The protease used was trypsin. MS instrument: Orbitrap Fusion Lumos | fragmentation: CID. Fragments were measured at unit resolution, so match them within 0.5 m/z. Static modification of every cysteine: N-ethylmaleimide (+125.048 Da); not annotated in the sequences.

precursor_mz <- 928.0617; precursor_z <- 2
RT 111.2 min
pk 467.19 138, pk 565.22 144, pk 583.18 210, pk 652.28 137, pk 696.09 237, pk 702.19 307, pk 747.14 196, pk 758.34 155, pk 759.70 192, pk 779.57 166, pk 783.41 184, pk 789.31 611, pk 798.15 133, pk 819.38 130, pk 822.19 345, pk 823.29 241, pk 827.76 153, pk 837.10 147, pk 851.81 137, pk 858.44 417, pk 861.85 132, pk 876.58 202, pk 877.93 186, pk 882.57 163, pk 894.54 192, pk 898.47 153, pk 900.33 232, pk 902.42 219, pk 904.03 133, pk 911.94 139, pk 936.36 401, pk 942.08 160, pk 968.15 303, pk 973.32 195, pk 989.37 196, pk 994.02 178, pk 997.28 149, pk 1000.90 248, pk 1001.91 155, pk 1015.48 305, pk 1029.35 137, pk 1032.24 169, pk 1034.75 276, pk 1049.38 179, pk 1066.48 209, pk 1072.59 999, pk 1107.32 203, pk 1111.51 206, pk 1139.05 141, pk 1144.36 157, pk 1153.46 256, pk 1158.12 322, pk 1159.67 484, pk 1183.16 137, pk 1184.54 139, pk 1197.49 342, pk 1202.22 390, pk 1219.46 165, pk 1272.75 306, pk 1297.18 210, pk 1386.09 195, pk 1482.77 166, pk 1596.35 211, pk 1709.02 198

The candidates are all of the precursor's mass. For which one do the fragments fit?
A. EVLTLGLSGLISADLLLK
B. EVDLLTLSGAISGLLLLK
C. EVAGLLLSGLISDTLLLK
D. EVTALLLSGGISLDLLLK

Option C.

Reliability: 99%
Annotation:
y10	1072.59
y7	789.31
y11	1159.67
b9-H2O	822.19
y6	702.19
y12	1272.75
y9	1015.48
b12	1153.46
b7	696.09
y8	902.42
b6	583.18
b11	1066.48
b17 or y17-NH3	1709.02
b8	783.41
b15	1482.77
b6-H2O	565.22